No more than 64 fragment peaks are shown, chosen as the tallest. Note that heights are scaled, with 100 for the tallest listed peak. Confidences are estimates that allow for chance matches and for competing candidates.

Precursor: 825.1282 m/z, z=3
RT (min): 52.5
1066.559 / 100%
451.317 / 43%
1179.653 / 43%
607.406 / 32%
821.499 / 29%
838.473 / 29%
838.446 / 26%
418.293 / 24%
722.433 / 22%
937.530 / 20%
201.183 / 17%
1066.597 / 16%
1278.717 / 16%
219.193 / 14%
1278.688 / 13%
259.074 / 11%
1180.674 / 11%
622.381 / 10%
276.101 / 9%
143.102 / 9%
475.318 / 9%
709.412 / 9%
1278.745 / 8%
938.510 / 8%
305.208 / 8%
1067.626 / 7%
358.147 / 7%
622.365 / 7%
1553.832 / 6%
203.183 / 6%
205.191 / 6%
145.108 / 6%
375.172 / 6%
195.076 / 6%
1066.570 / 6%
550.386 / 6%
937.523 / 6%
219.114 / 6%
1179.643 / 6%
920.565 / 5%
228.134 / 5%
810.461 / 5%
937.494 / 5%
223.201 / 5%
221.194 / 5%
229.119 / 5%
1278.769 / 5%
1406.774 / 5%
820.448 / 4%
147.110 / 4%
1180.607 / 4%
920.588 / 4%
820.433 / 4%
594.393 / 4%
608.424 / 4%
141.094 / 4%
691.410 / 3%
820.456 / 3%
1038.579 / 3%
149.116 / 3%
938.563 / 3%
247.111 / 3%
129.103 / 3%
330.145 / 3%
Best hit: [iTRAQ8plex]-LGFSEVELVQM[Oxidation]VVDGVK[iTRAQ8plex]
Assignment confidence: 0.99
Modifications: an iTRAQ 8-plex tag on the N-terminus, oxidation on M11 and an iTRAQ 8-plex tag on K17
Elemental formula: C97[13C]14H185N25[15N]2O33S
Theoretical neutral mass: 2472.3759 Da
Precursor error: -5.3 ppm
Explained intensity: 51%
Backbone bonds with an ion: 16 of 16
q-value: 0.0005
Observed mass: 2472.363 Da
Residues whose order the peaks leave open: none
Peak identities:
- 451.317: y1
- 1179.653: b8
- 607.406: y3
- 821.499: y5
- 838.473: b5
- 418.293: b1
- 722.433: y4
- 937.530: b6
- 1278.717: b9
- 622.381: b3
- 276.101: internal QM[Oxidation]
- 475.318: b2
- 709.412: b4
- 1067.626: y7
- 1553.832: b11
- 1066.570: b7
- 550.386: y2
- 219.114: internal M[Oxidation]V-28
- 920.565: y6
- 228.134: internal VQ
- 810.461: a5
- 229.119: internal EV
- 1406.774: b10
- 820.448: b5-18
- 594.393: a3
- 691.410: b4-18
- 1038.579: a7
- 247.111: internal M[Oxidation]V

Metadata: Sampled organism(s): Felis catus. The peptides result from digestion with trypsin. What were the spectra measured on? TripleTOF 5600.